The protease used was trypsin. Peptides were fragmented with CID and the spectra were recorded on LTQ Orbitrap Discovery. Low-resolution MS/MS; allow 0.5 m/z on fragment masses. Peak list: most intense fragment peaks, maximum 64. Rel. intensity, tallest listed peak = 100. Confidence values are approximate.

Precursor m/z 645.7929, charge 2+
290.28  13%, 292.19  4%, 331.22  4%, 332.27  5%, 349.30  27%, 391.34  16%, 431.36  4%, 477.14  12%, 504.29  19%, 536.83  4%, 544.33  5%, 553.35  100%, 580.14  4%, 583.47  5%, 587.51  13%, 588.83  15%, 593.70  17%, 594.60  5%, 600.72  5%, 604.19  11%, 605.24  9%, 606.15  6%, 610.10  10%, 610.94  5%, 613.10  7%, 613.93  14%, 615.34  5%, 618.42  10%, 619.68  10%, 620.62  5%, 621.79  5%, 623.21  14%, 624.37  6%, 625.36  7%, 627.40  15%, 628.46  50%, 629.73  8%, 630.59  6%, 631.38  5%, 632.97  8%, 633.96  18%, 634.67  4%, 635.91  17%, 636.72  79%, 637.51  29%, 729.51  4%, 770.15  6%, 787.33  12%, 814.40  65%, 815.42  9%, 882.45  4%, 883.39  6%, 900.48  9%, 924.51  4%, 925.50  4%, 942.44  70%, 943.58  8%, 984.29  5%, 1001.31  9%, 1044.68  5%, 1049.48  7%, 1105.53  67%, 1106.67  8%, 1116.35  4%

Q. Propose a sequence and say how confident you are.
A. NAYQYM[+15.9949]LTDR
P(correct): 99%

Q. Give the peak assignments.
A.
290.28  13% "y2", 292.19  4% "unassigned", 331.22  4% "b3-H2O", 332.27  5% "b3-NH3", 349.30  27% "b3", 391.34  16% "y3", 431.36  4% "unassigned", 477.14  12% "b4", 504.29  19% "y4", 536.83  4% "unassigned", 544.33  5% "unassigned", 553.35  100% "y8 2+", 580.14  4% "unassigned", 583.47  5% "unassigned", 587.51  13% "unassigned", 588.83  15% "y9 2+", 593.70  17% "unassigned", 594.60  5% "unassigned", 600.72  5% "unassigned", 604.19  11% "unassigned", 605.24  9% "unassigned", 606.15  6% "unassigned", 610.10  10% "unassigned", 610.94  5% "unassigned", 613.10  7% "unassigned", 613.93  14% "unassigned", 615.34  5% "unassigned", 618.42  10% "unassigned", 619.68  10% "unassigned", 620.62  5% "unassigned", 621.79  5% "unassigned", 623.21  14% "b5-NH3", 624.37  6% "b5-NH3 iso1", 625.36  7% "unassigned", 627.40  15% "unassigned", 628.46  50% "unassigned", 629.73  8% "unassigned", 630.59  6% "unassigned", 631.38  5% "unassigned", 632.97  8% "unassigned", 633.96  18% "unassigned", 634.67  4% "unassigned", 635.91  17% "unassigned", 636.72  79% "precursor-H2O 2+", 637.51  29% "unassigned", 729.51  4% "unassigned", 770.15  6% "unassigned", 787.33  12% "b6", 814.40  65% "y6", 815.42  9% "y6 iso1", 882.45  4% "b7-H2O", 883.39  6% "b7-NH3", 900.48  9% "b7", 924.51  4% "y7-H2O", 925.50  4% "y7-NH3", 942.44  70% "y7", 943.58  8% "y7 iso1", 984.29  5% "unassigned", 1001.31  9% "b8", 1044.68  5% "unassigned", 1049.48  7% "unassigned", 1105.53  67% "y8", 1106.67  8% "y8 iso1", 1116.35  4% "b9"

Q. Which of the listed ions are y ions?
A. y2, y3, y4, y6, y7, y8 and y9.

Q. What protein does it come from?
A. Myosin-6 (Myh6, Q02566), residues 160 to 169 (other genes whose proteins hold it: 1).

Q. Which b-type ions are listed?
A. b3, b4, b6, b7, b8 and b9.